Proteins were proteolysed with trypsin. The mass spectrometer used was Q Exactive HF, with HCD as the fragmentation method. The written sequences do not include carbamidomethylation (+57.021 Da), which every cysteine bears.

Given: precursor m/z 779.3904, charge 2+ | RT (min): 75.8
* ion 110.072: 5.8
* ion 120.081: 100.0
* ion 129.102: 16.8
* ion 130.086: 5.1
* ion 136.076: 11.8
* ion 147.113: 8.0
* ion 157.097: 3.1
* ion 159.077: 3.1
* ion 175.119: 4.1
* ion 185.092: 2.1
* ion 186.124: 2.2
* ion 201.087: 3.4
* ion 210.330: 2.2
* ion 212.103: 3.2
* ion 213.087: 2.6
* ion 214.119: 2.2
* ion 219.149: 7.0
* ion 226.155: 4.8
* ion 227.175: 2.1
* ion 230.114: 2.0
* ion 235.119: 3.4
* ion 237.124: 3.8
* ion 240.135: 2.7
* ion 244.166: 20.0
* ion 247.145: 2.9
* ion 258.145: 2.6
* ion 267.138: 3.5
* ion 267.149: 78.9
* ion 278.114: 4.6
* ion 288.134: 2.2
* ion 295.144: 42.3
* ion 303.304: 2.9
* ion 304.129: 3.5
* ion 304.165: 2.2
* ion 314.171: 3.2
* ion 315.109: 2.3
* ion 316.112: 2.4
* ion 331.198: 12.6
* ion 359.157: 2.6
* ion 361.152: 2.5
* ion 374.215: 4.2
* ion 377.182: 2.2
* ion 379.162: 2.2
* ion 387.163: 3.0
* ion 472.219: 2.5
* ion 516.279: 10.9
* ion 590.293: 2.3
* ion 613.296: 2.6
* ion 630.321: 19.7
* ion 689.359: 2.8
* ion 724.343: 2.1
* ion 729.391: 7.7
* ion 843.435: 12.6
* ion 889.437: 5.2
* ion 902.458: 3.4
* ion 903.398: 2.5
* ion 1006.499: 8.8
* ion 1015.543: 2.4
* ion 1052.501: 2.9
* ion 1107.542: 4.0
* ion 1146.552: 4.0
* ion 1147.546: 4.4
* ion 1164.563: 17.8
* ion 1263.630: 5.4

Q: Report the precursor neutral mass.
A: Mass (neutral) 1556.766 Da, computed as (m/z − 1.00728) × 2.

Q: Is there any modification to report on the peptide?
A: The answer is no.

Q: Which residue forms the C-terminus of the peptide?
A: Lysine, K.

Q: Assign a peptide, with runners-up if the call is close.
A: {"FFVGTYNVNGQSPK": "confident"}

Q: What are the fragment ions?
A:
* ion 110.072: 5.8 [none]
* ion 120.081: 100.0 [Imm-F]
* ion 129.102: 16.8 [y1-H2O]
* ion 130.086: 5.1 [y1-NH3]
* ion 136.076: 11.8 [Imm-Y]
* ion 147.113: 8.0 [y1]
* ion 157.097: 3.1 [int(VG)]
* ion 159.077: 3.1 [int(GT)]
* ion 175.119: 4.1 [none]
* ion 185.092: 2.1 [int(SP)]
* ion 186.124: 2.2 [int(NV-CO)]
* ion 201.087: 3.4 [none]
* ion 210.330: 2.2 [none]
* ion 212.103: 3.2 [none]
* ion 213.087: 2.6 [none]
* ion 214.119: 2.2 [int(NV)]
* ion 219.149: 7.0 [int(FV-CO)]
* ion 226.155: 4.8 [y2-H2O]
* ion 227.175: 2.1 [none]
* ion 230.114: 2.0 [none]
* ion 235.119: 3.4 [none]
* ion 237.124: 3.8 [none]
* ion 240.135: 2.7 [int(VGT-H2O)]
* ion 244.166: 20.0 [y2]
* ion 247.145: 2.9 [int(FV)]
* ion 258.145: 2.6 [int(VGT)]
* ion 267.138: 3.5 [none]
* ion 267.149: 78.9 [a2]
* ion 278.114: 4.6 [int(YN)]
* ion 288.134: 2.2 [none]
* ion 295.144: 42.3 [b2]
* ion 303.304: 2.9 [none]
* ion 304.129: 3.5 [none]
* ion 304.165: 2.2 [int(FVG)]
* ion 314.171: 3.2 [y3-NH3]
* ion 315.109: 2.3 [none]
* ion 316.112: 2.4 [none]
* ion 331.198: 12.6 [y3]
* ion 359.157: 2.6 [none]
* ion 361.152: 2.5 [none]
* ion 374.215: 4.2 [none]
* ion 377.182: 2.2 [int(YNV)]
* ion 379.162: 2.2 [int(TYN)]
* ion 387.163: 3.0 [int(NGQS)]
* ion 472.219: 2.5 [none]
* ion 516.279: 10.9 [y5]
* ion 590.293: 2.3 [none]
* ion 613.296: 2.6 [y6-NH3]
* ion 630.321: 19.7 [y6]
* ion 689.359: 2.8 [none]
* ion 724.343: 2.1 [none]
* ion 729.391: 7.7 [y7]
* ion 843.435: 12.6 [y8]
* ion 889.437: 5.2 [none]
* ion 902.458: 3.4 [none]
* ion 903.398: 2.5 [none]
* ion 1006.499: 8.8 [y9]
* ion 1015.543: 2.4 [none]
* ion 1052.501: 2.9 [none]
* ion 1107.542: 4.0 [y10]
* ion 1146.552: 4.0 [y11-H2O]
* ion 1147.546: 4.4 [y11-NH3]
* ion 1164.563: 17.8 [y11]
* ion 1263.630: 5.4 [y12]
Probably co-isolated: QTMFYAEVTDAQR, charge 2, m/z 780.36; its peaks: y1 175.12, b2 230.11, b3 361.15, y3 374.22, y5 590.29, y6 689.36, y8 889.44, y9 1052.50